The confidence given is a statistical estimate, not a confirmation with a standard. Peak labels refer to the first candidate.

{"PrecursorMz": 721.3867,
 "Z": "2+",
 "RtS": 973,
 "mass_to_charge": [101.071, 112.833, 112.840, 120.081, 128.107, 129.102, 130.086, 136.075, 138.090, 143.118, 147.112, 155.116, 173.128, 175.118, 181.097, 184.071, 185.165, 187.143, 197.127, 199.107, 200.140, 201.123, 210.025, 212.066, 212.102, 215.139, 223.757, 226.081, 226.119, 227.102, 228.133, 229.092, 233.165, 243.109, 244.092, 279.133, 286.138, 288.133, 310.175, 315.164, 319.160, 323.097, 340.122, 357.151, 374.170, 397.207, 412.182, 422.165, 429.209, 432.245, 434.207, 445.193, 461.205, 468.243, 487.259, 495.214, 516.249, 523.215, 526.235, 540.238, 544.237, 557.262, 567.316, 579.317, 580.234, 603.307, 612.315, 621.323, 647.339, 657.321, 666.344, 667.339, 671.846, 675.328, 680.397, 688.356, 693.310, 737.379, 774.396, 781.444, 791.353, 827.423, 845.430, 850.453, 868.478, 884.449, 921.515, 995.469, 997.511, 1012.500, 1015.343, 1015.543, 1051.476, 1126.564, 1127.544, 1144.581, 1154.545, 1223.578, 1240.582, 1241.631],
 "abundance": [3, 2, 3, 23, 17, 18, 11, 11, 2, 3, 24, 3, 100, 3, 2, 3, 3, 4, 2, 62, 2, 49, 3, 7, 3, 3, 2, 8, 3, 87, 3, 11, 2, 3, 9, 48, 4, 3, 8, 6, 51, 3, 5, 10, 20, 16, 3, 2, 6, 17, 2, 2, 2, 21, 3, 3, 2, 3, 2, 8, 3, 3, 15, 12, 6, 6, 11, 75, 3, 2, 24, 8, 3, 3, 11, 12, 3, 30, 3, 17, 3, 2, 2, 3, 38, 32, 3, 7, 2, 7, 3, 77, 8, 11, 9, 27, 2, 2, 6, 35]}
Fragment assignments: y1 at 147.11, y2 at 310.18, y3 at 397.21, y4 at 468.24, y5 at 567.32, y6 at 680.40, y7 at 781.44, y8 at 868.48, y9 at 1015.54, y10 at 1144.58, y11 at 1241.63, y11 2+ at 621.32, y12 2+ at 671.85, b2 at 201.12, y1-H2O at 129.10, y1-NH3 at 130.09, y11-H2O 2+ at 612.32, a2 at 173.13, int TP-H2O at 181.10, int TL-CO at 187.14, int TL-H2O at 197.13, int TP at 199.11, int TL at 215.14, int PE at 227.10, int PEF at 374.17, int PEFS at 461.21, int PEFSTL at 675.33, immonium F at 120.08, immonium Y at 136.08
ID: VTPEFSTLVASYK (highly likely, 90%)
Mods: none
Monoisotopic mass: 1440.7500 Da
Error: +6.1 ppm
Explained intensity: 61%
Stretches of unproven order: none

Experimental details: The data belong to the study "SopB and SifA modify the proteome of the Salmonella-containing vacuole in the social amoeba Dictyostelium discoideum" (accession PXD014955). The study covers Dictyostelium discoideum and Salmonella enterica subsp. enterica serovar Typhimurium str. 14028S. The enzyme used for digestion was trypsin. Acquisition details: instrument Q Exactive, fragmentation HCD.